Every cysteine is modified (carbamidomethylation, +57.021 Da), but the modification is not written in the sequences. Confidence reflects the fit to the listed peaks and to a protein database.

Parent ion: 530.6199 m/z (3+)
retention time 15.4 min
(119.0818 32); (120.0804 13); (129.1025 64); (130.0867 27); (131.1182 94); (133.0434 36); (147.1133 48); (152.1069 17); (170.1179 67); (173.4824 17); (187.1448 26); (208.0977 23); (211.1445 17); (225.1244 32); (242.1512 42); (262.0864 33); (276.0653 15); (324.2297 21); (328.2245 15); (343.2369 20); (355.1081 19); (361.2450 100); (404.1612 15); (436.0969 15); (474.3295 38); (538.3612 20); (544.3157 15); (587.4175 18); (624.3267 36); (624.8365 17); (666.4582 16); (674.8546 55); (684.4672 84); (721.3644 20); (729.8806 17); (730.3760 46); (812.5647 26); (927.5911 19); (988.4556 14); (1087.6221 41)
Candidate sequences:
- LQTCCDKPLLK(+86.04)K (90%)
Mods: hydroxyisobutyrylation on K11 | Molecular formula: C68H120N18O21S2 | Monoisotopic mass: 1588.8317 Da | Precursor mass error: +3.9 ppm | Matched intensity: 71% | Backbone bonds with an ion: 10 of 11 | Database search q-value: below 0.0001 | From protein: Albumin (Alb, P07724) | Protein's organism: Mus musculus | Measured neutral mass: 1588.838 Da | Order not fixed by the main ion series: L1-Q2
Ion assignments:
(119.0818 32) [n/a]; (120.0804 13) [n/a]; (129.1025 64) [y_1-H2O]; (130.0867 27) [y_1-NH3]; (131.1182 94) [n/a]; (133.0434 36) [imm C(cam)]; (147.1133 48) [y_1]; (152.1069 17) [n/a]; (170.1179 67) [n/a]; (173.4824 17) [n/a]; (187.1448 26) [n/a]; (208.0977 23) [n/a]; (211.1445 17) [internal-PL]; (225.1244 32) [b_2-NH3]; (242.1512 42) [b_2]; (262.0864 33) [internal-TC]; (276.0653 15) [internal-CD]; (324.2297 21) [internal-PLL]; (328.2245 15) [internal-LK(+86.04)]; (343.2369 20) [y_2-H2O]; (355.1081 19) [n/a]; (361.2450 100) [y_2]; (404.1612 15) [internal-CDK]; (436.0969 15) [internal-CCD]; (474.3295 38) [y_3]; (538.3612 20) [internal-PLLK(+86.04)]; (544.3157 15) [y_8++]; (587.4175 18) [y_4]; (624.3267 36) [y_9++]; (624.8365 17) [n/a]; (666.4582 16) [n/a]; (674.8546 55) [y_10++]; (684.4672 84) [y_5]; (721.3644 20) [n/a]; (729.8806 17) [y_11-H2O++]; (730.3760 46) [y_11-NH3++]; (812.5647 26) [y_6]; (927.5911 19) [y_7]; (988.4556 14) [n/a]; (1087.6221 41) [y_8]

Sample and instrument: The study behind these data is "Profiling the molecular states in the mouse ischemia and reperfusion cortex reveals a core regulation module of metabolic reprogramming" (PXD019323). The material is from Mus musculus. The peptides come from proteins digested with trypsin. Note that the data were acquired on Q Exactive Plus with HCD fragmentation.